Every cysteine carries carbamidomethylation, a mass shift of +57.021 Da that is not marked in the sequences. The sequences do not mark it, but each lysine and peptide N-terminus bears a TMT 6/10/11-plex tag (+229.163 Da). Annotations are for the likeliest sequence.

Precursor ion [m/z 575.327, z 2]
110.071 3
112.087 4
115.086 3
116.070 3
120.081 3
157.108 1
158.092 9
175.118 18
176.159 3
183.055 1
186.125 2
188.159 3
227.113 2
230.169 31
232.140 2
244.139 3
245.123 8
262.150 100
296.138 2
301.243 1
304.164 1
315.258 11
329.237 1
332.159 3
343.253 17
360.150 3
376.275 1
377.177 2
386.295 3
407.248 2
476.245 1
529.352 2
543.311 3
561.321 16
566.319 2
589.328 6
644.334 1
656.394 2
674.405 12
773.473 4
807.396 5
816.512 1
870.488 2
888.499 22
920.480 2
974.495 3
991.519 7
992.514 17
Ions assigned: y1 +R at 175.118, y2 +S at 262.150, y3 +D at 377.177, y4 +V at 476.245, y5 +L at 589.328, y6 +W(+31.99) at 807.396, b1 +I at 343.253, b2 +W(+31.99) at 561.321, b3 +L at 674.405, b4 +V at 773.473, b5 +D at 888.499, y1-H2O at 157.108, y1-NH3 at 158.092, y2-H2O at 244.139, y2-NH3 at 245.123, y3-NH3 at 360.150, b2-H2O at 543.311, b3-H2O at 656.394, b5-H2O at 870.488, a1 at 315.258, precursor-H2O++ at 566.319, internal W(+31.99)L-CO at 304.164, internal W(+31.99)L at 332.159, immonium R-NH3 at 112.087, cleaved tag at 230.169
Ranked matches:
  IW(+31.99)LVDSR: 90%
Modifications: dioxidation on W2
Molecular formula: C49[13C]4H85N12[15N]O15
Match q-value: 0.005
Precursor neutral mass: 1148.639 Da
Order taken from the database: none

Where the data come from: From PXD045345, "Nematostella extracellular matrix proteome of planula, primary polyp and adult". Sample source (organism): Nematostella vectensis. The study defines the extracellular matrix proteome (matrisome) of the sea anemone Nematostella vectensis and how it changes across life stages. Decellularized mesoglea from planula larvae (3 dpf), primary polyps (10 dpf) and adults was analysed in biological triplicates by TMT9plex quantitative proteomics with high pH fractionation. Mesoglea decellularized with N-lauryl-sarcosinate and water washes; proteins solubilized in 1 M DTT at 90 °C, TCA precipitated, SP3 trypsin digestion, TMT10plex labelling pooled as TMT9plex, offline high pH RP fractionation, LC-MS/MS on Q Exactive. Sample details: material: decellularized mesoglea (extracellular matrix). The digesting enzyme was trypsin. Mass spectrometer: Q Exactive.